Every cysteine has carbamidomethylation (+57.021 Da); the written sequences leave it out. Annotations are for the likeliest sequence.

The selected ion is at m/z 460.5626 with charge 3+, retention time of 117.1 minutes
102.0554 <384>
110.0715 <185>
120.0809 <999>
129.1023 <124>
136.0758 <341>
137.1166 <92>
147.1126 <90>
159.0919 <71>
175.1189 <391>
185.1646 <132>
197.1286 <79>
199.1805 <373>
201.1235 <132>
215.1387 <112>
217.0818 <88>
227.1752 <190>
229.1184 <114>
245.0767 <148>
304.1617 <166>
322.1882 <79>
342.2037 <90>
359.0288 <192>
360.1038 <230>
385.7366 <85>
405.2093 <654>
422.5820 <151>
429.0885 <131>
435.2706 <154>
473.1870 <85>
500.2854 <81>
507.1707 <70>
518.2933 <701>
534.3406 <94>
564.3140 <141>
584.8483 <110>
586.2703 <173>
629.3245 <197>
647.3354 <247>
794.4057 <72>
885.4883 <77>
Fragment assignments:
m/z 175.12: y1
m/z 304.16: y2
m/z 405.21: y3
m/z 518.29: y4
m/z 647.34: y5
m/z 794.41: y6
m/z 227.18: b2
m/z 342.20: b3
m/z 586.27: b5
m/z 500.29: y4-H2O
m/z 629.32: y5-H2O
m/z 199.18: a2
m/z 197.13: internal-LT-H2O
m/z 201.12: internal-ID-CO
m/z 215.14: internal-LT
m/z 217.08: internal-DE-CO
m/z 229.12: internal-ID
m/z 245.08: internal-DE
m/z 360.10: internal-DED
m/z 473.19: internal-IDED
m/z 507.17: internal-DEDF
m/z 102.06: Imm-E
m/z 120.08: Imm-F
Putative IDs:
#1 IIDEDFELTER - high
Error: +3.1 ppm | Matched intensity: 72% | Backbone bonds with an ion: 8 of 10 | Precursor neutral mass: 1378.666 Da | Residues the ladder does not order: E4-D5

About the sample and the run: The analysed material came from Homo sapiens. Sample conditions: material: prostate tissue, FFPE radical prostatectomy; extract: whole cell protein extract, FASP digest; method: super-SILAC spike-in, SAX fractionation, Q Exactive. Digestion protease: trypsin. Ions fragmented via HCD.